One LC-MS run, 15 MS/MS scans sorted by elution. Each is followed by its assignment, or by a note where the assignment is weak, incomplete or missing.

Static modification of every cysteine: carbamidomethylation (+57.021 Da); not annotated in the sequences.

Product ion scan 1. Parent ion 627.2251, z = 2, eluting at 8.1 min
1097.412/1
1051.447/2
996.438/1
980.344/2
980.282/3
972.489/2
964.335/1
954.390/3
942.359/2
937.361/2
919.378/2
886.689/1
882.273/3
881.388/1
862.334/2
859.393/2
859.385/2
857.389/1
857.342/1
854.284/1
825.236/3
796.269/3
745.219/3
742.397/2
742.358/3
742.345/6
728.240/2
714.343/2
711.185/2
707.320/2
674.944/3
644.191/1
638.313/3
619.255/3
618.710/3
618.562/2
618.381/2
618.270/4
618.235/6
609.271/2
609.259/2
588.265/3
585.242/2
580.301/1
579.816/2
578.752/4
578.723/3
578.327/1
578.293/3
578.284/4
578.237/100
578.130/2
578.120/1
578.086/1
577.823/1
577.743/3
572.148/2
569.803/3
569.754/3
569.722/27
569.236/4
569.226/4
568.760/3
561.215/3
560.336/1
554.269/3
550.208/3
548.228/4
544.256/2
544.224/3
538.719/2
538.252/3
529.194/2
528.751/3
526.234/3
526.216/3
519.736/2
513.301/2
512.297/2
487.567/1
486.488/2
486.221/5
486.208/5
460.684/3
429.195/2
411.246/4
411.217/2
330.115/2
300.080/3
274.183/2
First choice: S(+79.97)DNDDDTHVR (tentative)
Fragment ions:
mz,ion
274.183,y2
411.246,y3
429.195,y7++
486.208,y8++
512.297,y4
578.237,parent-H3PO4++
618.710,parent-NH3++
644.191,b6-H3PO4
742.345,y6
745.219,b7-H3PO4
857.389,y7
882.273,b8-H3PO4
954.390,y8-NH3
980.282,b8

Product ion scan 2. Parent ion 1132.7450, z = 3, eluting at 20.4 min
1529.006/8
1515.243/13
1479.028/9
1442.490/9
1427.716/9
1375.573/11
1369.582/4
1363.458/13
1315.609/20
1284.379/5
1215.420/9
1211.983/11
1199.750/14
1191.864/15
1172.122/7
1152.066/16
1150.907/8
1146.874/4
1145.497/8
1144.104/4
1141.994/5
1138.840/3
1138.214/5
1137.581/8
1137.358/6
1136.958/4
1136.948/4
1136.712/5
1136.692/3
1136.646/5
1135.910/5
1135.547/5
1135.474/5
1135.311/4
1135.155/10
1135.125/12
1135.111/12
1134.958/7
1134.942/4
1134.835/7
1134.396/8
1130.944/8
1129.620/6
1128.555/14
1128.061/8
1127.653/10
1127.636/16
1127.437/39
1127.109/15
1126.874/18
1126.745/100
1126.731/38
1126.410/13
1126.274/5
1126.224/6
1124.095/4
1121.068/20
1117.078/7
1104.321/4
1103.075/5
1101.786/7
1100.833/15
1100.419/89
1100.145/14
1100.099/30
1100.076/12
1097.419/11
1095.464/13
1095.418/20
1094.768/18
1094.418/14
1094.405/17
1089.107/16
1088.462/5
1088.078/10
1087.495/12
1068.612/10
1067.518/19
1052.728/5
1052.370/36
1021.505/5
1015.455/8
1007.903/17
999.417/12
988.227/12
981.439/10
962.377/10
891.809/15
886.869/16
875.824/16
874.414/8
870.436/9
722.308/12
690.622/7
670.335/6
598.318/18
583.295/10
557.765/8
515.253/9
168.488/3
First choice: ELVGDT(+79.97)GSQEGDHEPS(+79.97)GS(+79.97)ETEEDTSSSPHR (doubtful) / ELVGDTGS(+79.97)QEGDHEPS(+79.97)GS(+79.97)ETEEDTSSSPHR (doubtful) / ELVGDT(+79.97)GSQEGDHEPS(+79.97)GSET(+79.97)EEDTSSSPHR (doubtful) / ELVGDTGS(+79.97)QEGDHEPS(+79.97)GSET(+79.97)EEDTSSSPHR (doubtful)
Fragment ions under the best match:
mz,ion
583.295,y5
670.335,y6
722.308,y13-H3PO4++
1015.455,y9
1100.076,parent-H3PO4+++
1126.731,parent-H2O+++
1126.874,b20++
1150.907,y20++
1215.420,y21++
1442.490,b26-NH3++
1479.028,y27-H3PO4++

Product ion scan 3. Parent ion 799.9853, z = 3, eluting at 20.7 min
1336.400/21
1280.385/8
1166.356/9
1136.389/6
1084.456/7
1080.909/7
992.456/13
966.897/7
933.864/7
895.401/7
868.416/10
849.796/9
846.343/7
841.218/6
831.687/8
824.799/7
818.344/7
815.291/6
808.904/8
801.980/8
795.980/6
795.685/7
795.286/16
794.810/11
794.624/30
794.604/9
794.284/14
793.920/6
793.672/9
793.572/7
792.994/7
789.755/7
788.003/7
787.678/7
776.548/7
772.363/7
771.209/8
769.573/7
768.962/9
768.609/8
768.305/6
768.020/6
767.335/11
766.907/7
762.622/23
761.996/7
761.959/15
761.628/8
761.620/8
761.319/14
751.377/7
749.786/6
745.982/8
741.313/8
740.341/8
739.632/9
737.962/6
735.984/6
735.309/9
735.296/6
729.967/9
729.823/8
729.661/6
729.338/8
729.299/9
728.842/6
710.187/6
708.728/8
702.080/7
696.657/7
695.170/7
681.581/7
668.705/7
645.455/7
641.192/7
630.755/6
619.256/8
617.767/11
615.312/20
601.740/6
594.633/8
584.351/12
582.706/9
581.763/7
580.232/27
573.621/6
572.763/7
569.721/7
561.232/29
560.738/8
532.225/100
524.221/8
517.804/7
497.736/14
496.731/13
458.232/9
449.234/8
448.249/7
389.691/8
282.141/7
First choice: CTDRQNS(+79.97)PVTS(+79.97)PGSS(+79.97)PLAQR (tentative) / CTDRQNS(+79.97)PVTS(+79.97)PGS(+79.97)SPLAQR (doubtful)
Fragment ions under the best match:
mz,ion
496.731,y9++
569.721,b9++
580.232,y10++
581.763,y11-H3PO4++
584.351,y5
630.755,y11++
815.291,b14-H2O++
895.401,y8
992.456,y9

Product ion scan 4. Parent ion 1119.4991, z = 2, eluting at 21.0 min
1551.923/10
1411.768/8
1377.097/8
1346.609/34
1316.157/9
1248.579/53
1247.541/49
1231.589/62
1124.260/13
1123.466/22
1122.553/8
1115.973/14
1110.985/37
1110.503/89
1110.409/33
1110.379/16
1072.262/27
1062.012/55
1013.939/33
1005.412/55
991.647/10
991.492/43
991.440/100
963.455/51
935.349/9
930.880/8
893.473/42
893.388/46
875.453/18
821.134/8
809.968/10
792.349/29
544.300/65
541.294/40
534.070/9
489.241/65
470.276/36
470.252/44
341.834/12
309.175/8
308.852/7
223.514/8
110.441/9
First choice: VLQEASS(+79.97)PVPQETNSNTDNK (leaning) / VLQEAS(+79.97)SPVPQETNSNTDNK (doubtful)
From protein: Zinc finger homeobox protein 4 (ZFHX4, Q86UP3)
Fragment ions under the best match:
mz,ion
470.252,b4
541.294,b5
792.349,y7
893.388,y8
893.473,b9-H3PO4
991.440,b9
1005.412,y9-NH3
1110.985,parent-NH3++
1247.541,y11
1346.609,y12

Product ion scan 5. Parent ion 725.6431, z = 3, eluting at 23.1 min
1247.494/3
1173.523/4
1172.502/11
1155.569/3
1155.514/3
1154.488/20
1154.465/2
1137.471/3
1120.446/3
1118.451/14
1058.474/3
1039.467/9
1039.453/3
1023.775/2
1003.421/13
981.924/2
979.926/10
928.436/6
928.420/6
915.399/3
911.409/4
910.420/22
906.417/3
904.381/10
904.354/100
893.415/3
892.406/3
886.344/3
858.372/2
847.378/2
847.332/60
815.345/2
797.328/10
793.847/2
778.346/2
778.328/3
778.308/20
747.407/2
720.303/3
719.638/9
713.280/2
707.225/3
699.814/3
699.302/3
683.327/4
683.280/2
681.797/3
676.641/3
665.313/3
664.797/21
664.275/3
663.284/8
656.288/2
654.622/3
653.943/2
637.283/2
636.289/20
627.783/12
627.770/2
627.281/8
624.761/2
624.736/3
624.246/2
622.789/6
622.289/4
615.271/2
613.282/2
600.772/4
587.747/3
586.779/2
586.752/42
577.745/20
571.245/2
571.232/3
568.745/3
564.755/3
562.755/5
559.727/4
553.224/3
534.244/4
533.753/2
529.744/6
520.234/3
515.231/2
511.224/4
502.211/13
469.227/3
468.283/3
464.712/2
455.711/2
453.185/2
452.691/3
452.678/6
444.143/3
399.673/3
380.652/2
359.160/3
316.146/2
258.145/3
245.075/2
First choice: ESEDKPEIEDVGS(-18.01)DEEEEK (fairly confident)
From protein: Heat shock protein HSP 90-alpha (HSP90AA1, P07900) | Order not fixed by the main ion series: E1-S2, D4-K5, P6-E7, E16-K19
Fragment ions:
mz,ion
245.075,internal-ED
258.145,y2-H2O
380.652,y6-H2O++
452.678,y8++
455.711,b8-H2O++
464.712,b8++
468.283,internal-KPEI
469.227,internal-PEIE
502.211,y9++
520.234,b9-H2O++
534.244,y4
559.727,y10++
571.232,b5-H2O
577.745,b10-H2O++
586.752,b10++
624.246,y11++
627.281,b11-H2O++
627.770,b11-NH3++
636.289,b11++
656.288,b12-NH3++
663.284,y5
664.797,b12++
683.327,internal-PEIEDV
699.302,b13++
719.638,parent-H2O+++
778.308,y6
793.847,y14++
797.328,b7-H2O
815.345,b7
847.332,y7
886.344,y8-H2O
904.354,y8
910.420,b8-H2O
911.409,b8-NH3
915.399,y16++
928.420,b8
979.926,y17++
1003.421,y9
1039.453,b9-H2O
1118.451,y10
1154.488,b10-H2O
1172.502,b10
1247.494,y11

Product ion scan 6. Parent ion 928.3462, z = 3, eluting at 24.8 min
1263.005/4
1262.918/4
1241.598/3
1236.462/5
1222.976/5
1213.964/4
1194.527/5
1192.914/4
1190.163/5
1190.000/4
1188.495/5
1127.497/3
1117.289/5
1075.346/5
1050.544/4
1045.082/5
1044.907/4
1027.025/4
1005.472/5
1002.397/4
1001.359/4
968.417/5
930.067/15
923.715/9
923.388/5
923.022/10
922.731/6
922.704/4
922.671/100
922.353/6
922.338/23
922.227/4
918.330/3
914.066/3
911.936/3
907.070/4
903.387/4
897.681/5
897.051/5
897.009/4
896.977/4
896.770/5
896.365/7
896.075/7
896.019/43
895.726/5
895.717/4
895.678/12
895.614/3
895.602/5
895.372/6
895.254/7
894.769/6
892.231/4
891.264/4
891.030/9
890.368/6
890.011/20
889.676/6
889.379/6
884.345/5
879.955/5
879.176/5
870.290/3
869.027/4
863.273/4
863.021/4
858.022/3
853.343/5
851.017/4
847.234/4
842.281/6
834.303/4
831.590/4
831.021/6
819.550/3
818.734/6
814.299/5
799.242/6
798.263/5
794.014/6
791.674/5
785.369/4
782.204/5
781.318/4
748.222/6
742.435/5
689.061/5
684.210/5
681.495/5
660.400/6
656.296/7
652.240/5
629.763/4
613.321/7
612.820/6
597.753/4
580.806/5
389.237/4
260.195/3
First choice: unassigned

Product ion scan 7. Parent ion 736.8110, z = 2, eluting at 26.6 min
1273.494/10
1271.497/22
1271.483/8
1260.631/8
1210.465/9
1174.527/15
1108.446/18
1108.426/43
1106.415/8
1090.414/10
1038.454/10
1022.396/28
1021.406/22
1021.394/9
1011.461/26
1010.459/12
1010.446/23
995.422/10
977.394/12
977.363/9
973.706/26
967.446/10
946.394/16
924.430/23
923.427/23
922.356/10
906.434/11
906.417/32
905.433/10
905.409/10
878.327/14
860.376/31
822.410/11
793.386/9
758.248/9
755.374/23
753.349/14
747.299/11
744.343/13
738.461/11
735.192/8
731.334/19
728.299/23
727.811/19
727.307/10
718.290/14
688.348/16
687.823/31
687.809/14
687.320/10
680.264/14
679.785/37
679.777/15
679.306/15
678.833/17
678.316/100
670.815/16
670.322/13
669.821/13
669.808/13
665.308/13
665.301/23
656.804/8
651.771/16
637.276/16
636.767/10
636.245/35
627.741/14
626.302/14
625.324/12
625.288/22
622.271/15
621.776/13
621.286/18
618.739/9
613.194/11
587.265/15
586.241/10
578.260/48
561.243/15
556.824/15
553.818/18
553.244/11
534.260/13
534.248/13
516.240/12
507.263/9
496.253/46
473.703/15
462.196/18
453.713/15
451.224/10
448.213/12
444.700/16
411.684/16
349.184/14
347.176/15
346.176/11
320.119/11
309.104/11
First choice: LSYSTS(+79.97)QEFSSR picked at isotope +1 (fairly confident) / LSYST(+79.97)SQEFSSR picked at isotope +1 (doubtful)
From protein: Protein FAM171A1 (FAM171A1, Q5VUB5) | Order not fixed by the main ion series: T5-S6, S11-R12
Fragment ions under the best match:
mz,ion
346.176,b3-H2O
349.184,y3
411.684,y7-H3PO4++
451.224,b4
496.253,y4
534.260,b5-H2O
587.265,y10-H3PO4++
621.286,b6-H3PO4
625.288,y5
627.741,y10-NH3++
636.245,y10++
679.777,y11++
687.320,parent-H3PO4++
687.823,parent-H3PO4++ isotope
727.307,parent-H2O++
727.811,parent-H2O++ isotope
753.349,y6
923.427,y8-H3PO4
924.430,y8-H3PO4 isotope
1010.459,y9-H3PO4
1011.461,y9-H3PO4 isotope
1021.394,y8
1022.396,y8 isotope
1090.414,y9-H2O
1106.415,b9-NH3
1108.426,y9
1210.465,b10
1271.497,y10

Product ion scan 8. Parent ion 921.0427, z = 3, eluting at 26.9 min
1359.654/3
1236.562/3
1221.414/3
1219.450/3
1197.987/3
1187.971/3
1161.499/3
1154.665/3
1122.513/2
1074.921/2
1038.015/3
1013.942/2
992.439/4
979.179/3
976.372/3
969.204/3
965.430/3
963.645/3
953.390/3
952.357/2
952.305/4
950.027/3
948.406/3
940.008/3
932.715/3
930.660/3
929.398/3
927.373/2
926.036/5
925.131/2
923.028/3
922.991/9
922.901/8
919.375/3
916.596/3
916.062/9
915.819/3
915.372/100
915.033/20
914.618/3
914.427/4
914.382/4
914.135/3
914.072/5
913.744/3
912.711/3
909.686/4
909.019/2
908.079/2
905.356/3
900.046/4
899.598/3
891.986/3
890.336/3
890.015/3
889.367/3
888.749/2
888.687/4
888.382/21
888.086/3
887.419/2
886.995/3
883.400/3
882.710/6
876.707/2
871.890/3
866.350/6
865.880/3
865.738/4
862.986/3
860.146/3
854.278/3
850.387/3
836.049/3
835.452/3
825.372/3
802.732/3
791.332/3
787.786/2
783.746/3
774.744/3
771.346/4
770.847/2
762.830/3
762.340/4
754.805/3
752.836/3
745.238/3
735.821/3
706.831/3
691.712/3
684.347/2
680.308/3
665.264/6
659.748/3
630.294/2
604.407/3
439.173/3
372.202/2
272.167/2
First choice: unidentified

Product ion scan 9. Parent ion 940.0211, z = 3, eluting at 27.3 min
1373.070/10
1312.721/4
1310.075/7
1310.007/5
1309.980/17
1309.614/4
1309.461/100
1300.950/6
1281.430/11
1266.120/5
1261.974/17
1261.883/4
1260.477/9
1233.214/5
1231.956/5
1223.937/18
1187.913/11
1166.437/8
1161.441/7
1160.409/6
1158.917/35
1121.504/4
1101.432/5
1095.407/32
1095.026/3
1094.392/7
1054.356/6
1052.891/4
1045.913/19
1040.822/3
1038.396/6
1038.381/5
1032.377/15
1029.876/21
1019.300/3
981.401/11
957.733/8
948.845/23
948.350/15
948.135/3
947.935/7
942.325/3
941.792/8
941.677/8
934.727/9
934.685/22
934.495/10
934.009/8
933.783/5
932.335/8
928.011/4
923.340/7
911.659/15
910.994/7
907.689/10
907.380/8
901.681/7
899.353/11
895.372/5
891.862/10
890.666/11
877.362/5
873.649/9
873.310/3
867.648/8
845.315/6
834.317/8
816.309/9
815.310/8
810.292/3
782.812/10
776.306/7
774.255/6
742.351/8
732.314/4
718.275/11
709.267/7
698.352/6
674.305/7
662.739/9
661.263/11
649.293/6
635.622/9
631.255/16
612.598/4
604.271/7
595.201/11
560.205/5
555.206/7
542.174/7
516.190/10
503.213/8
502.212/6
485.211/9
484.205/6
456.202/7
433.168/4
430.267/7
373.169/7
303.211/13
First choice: SIGDEEEYDTDEIDSSSMS(+79.97)DDDRK (doubtful) / SIGDEEEYDTDEIDS(+79.97)SSMSDDDRK (doubtful) / SIGDEEEYDTDEIDSS(+79.97)SMSDDDRK (doubtful) / SIGDEEEYDTDEIDSSS(+79.97)MSDDDRK (doubtful)
From protein: TBC1 domain family member 23 (TBC1D23, Q9NUY8)
Fragment ions under the best match:
mz,ion
303.211,y2
373.169,b4
484.205,b5-H2O
502.212,b5
595.201,y10-H2O++
631.255,b6
709.267,y12-H2O++
718.275,y12++
873.310,y22+++
873.649,y22+++ isotope
899.353,y16-H3PO4++
934.009,parent-H2O+++
948.350,y16++
948.845,y16++ isotope
1029.876,y17++
1038.396,b9
1094.392,y18++
1158.917,y19++
1231.956,y21-H3PO4++
1260.477,y22-H3PO4++
1300.950,y22-NH3++
1309.461,y22++

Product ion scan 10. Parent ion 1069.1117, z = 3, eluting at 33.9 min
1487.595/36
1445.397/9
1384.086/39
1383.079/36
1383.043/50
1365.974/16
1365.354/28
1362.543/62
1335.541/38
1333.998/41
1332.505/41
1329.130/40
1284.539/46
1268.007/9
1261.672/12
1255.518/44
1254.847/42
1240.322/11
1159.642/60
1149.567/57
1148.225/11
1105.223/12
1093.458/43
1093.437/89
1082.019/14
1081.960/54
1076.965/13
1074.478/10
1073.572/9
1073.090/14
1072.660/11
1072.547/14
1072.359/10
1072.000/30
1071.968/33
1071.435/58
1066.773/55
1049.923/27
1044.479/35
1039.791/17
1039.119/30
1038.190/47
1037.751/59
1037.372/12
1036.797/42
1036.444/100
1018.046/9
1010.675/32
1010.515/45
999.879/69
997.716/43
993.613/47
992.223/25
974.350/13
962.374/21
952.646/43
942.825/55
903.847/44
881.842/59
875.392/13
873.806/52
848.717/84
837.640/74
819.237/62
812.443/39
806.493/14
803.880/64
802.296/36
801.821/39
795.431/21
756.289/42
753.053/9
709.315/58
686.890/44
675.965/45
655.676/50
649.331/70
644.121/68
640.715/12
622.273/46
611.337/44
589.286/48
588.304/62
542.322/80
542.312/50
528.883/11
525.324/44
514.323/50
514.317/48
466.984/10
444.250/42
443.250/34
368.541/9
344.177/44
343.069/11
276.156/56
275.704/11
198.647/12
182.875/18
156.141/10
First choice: TLEVVS(+79.97)PSQSVTGSAGHT(+79.97)PYYQS(+79.97)PTDEK (doubtful) / TLEVVS(+79.97)PSQSVTGS(+79.97)AGHTPYYQS(+79.97)PTDEK (doubtful) / TLEVVS(+79.97)PSQSVT(+79.97)GSAGHTPYYQS(+79.97)PTDEK (doubtful) / TLEVVS(+79.97)PSQSVTGSAGHTPYY(+79.97)QS(+79.97)PTDEK (doubtful)
Fragment ions under the best match:
mz,ion
276.156,y2
344.177,b3
443.250,b4
514.323,a5
542.322,b5
589.286,y5
611.337,b6-H3PO4
709.315,b6
756.289,y6
795.431,b8-H3PO4
875.392,b8-H2O
999.879,y17++
1010.515,b10-H3PO4
1036.444,parent-H3PO4+++
1071.435,b20-NH3++
1332.505,y23++
1487.595,y26-NH3++

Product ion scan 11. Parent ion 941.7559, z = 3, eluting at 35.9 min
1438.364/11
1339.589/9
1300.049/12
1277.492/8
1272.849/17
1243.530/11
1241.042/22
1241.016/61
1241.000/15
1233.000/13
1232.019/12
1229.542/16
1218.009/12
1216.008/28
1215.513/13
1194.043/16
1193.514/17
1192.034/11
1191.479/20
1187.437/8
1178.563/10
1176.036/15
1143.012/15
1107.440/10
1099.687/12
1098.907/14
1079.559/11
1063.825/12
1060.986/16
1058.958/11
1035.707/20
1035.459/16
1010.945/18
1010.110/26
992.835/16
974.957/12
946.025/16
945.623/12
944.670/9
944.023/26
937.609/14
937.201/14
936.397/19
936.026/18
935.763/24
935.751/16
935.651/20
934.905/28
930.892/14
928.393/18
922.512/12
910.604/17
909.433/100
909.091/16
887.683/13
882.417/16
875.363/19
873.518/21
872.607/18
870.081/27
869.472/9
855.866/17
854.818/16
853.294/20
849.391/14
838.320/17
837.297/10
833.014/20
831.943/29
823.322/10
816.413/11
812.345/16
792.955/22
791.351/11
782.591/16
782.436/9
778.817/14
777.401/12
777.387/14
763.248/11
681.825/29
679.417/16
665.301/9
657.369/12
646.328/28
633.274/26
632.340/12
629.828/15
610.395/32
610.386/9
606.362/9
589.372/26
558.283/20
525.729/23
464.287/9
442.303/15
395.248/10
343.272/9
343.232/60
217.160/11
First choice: KPPAPPS(+79.97)PVQSQS(+79.97)PSTNWS(+79.97)PAVPVK (tentative) / KPPAPPS(+79.97)PVQS(+79.97)QSPSTNWS(+79.97)PAVPVK (doubtful) / KPPAPPSPVQS(+79.97)QS(+79.97)PSTNWS(+79.97)PAVPVK (doubtful)
Fragment ions under the best match:
mz,ion
343.232,y3
442.303,y4
464.287,internal-PAVPV
610.395,y6
657.369,b7-H3PO4
679.417,y7-H3PO4
681.825,y12++
777.387,y7
909.091,parent-H3PO4+++
928.393,y16-NH3++
930.892,b17++
935.751,parent-H2O+++
974.957,b18-H3PO4++
1098.907,b19-NH3++
1107.440,b19++
1178.563,y10
1191.479,b21++
1192.034,b22-H3PO4++
1215.513,y21++
1216.008,y21++ isotope
1232.019,b22-H2O++
1241.016,b22++
1339.589,y24-NH3++

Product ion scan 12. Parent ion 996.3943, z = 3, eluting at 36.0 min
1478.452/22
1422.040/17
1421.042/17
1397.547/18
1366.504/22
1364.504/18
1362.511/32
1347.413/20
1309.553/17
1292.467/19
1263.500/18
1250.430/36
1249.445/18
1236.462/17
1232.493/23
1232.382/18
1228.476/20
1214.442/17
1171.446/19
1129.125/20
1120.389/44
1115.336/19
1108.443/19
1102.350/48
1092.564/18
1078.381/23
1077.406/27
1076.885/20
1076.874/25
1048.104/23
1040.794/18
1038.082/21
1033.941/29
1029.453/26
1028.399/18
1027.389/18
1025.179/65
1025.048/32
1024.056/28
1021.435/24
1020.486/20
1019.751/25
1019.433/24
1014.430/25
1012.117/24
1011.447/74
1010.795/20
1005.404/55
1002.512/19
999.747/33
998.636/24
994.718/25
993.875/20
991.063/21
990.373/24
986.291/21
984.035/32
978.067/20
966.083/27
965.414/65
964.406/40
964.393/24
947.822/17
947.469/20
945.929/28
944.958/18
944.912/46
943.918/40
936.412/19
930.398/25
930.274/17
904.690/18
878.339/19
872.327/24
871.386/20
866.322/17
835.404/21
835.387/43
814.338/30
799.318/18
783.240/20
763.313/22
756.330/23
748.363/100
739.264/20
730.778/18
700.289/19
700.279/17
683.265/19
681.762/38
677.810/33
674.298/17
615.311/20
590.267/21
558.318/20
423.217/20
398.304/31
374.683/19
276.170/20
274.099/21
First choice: unknown

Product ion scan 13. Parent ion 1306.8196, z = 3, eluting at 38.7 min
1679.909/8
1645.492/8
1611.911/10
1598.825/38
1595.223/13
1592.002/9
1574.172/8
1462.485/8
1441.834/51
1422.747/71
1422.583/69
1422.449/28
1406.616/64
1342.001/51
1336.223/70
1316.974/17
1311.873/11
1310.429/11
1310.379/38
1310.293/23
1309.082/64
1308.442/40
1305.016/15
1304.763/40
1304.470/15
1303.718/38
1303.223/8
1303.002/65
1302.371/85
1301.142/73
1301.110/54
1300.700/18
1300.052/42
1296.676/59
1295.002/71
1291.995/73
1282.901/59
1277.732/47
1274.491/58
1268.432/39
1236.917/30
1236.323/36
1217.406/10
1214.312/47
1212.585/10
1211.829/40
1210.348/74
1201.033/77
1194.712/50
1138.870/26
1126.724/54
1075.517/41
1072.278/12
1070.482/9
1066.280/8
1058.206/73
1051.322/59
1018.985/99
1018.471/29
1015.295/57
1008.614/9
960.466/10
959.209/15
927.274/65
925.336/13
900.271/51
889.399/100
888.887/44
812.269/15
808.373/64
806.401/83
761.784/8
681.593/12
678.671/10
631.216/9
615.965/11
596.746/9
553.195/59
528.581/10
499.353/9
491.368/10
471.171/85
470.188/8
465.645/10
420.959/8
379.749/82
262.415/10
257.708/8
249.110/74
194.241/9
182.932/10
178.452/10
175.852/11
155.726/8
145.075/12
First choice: AGHDGDS(+79.97)DGDS(+79.97)DDEEGYFICPITDDPSSNQNVNSK picked at isotope +1 (doubtful) / AGHDGDSDGDS(+79.97)DDEEGY(+79.97)FICPITDDPSSNQNVNSK picked at isotope +1 (doubtful) / AGHDGDSDGDSDDEEGYFICPITDDPS(+79.97)SNQNVNS(+79.97)K picked at isotope +1 (doubtful) / AGHDGDSDGDSDDEEGYFICPITDDPSS(+79.97)NQNVNS(+79.97)K picked at isotope +1 (doubtful)
Fragment ions under the best match:
mz,ion
553.195,b6
808.373,y15++
1018.471,y18++
1422.449,b25++

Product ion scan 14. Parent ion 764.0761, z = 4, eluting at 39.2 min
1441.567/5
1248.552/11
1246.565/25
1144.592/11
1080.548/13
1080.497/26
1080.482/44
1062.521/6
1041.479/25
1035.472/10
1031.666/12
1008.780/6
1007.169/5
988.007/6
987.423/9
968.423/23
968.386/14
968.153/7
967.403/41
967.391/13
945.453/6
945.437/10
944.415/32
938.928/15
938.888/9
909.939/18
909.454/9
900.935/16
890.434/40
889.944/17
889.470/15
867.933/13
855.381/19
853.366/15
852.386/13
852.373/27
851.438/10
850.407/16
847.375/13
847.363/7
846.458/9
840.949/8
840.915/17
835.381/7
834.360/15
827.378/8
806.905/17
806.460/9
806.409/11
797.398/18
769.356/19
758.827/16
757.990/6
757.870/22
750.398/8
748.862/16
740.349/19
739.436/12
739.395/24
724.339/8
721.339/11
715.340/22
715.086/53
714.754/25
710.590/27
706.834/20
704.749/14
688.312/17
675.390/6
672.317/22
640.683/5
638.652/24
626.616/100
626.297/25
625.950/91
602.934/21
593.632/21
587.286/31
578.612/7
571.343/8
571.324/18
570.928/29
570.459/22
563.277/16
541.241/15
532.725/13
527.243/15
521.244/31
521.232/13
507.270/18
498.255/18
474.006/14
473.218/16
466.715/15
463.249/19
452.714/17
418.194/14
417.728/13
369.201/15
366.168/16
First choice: EVHDELEDLPS(+79.97)PPPPLS(+79.97)PPPTTS(+79.97)PHK (tentative) / EVHDELEDLPS(+79.97)PPPPLS(+79.97)PPPTT(+79.97)SPHK (doubtful) / EVHDELEDLPS(+79.97)PPPPLS(+79.97)PPPT(+79.97)TSPHK (doubtful)
Fragment ions under the best match:
mz,ion
521.244,y9++
672.317,b12-H3PO4++
757.870,y14-H3PO4++
769.356,b14-H3PO4++
806.409,y15-H3PO4++
806.905,y15-H3PO4++ isotope
834.360,b7-H2O
846.458,y8-H3PO4
847.375,y7
852.373,b7
855.381,y15++
938.888,y16++
944.415,y8
967.403,b8
987.423,y17++
1041.479,y9
1080.482,b9
1246.565,b11-H3PO4
1441.567,b12

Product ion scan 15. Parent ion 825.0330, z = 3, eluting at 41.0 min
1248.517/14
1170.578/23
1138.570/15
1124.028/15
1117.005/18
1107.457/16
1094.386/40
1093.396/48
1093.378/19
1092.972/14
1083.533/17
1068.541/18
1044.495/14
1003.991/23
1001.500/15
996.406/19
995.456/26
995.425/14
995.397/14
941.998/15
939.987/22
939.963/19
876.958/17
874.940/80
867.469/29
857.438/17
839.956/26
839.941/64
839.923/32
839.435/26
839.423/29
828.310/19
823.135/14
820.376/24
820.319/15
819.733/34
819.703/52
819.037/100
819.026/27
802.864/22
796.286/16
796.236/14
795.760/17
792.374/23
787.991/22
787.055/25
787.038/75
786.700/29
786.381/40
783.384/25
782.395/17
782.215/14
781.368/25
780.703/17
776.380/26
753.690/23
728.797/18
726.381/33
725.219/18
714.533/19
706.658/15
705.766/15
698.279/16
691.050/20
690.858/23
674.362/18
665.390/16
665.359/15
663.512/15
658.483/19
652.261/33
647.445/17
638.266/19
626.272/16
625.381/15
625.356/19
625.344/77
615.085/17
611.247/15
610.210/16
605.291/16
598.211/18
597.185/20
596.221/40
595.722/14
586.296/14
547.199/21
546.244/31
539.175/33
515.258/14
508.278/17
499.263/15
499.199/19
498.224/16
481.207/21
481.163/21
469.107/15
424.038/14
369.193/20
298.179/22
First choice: QDGS(+79.97)QEAPEAPLSSELEPFHPK (leaning)
Fragment ions:
mz,ion
508.278,internal-PEAPL
625.344,y5
690.858,y12++
698.279,b7-H3PO4
725.219,b6
726.381,y13++
782.395,y14-NH3++
792.374,parent-H3PO4+++
796.236,b7
819.037,parent-H2O+++
839.423,y15++
839.923,y15++ isotope
867.469,y7
874.940,y16++
995.397,b10-H3PO4
1083.533,y9
1093.378,b10
1124.028,y21-H3PO4++
1170.578,y10

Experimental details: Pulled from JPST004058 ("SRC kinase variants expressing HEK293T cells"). The sample comes from Homo sapiens. The sample: strain: HEK293T; material: cell lysate; extract: TiO2 phosphopeptide enrichment; genotype: GFP only (control). The proteins had been digested by trypsin.